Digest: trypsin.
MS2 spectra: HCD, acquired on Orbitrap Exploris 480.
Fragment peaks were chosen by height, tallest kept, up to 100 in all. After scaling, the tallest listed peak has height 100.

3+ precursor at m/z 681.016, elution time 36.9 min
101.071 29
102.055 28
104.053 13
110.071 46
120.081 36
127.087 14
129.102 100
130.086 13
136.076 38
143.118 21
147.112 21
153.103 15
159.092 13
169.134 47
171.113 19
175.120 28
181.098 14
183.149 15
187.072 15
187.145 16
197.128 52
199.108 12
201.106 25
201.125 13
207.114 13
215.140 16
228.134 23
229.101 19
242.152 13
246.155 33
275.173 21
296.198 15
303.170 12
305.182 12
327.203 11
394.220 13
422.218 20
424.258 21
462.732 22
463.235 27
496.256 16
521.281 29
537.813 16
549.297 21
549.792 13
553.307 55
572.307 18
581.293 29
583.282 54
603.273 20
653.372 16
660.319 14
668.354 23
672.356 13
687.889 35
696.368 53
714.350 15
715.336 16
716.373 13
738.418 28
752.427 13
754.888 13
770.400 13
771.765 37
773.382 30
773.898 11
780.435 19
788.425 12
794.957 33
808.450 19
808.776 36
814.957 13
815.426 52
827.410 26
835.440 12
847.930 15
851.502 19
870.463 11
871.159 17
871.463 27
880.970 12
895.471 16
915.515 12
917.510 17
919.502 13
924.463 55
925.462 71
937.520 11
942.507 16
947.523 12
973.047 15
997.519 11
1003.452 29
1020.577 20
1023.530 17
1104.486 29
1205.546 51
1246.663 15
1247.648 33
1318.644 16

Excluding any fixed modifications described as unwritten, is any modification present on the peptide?
No, there is none to report.

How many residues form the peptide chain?
The peptide has 19 residues.

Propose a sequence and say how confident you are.
ADIPVVQITTGTMCHLDAR - confident, 99%

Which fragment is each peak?
  101.07 imm. Q
  104.05 imm. M
  110.07 imm. H
  175.12 y1
  181.10 y3^2+
  187.07 b2
  246.16 y2
  603.27 y11^2+
  715.34 y13-NH3^2+
  773.38 y14^2+
  925.46 b18-NH3^2+
  937.52 b9
  1003.45 y9
  1020.58 b10-H2O
  1104.49 y10
  1205.55 y11
  1318.64 y12
Another precursor seems to contribute: RIPADQVDQLLTPIFDREAIKSAK (4+), giving y1 147.11, y3 305.18, b5 553.31, b7 780.44, b8 895.47, b9 1023.53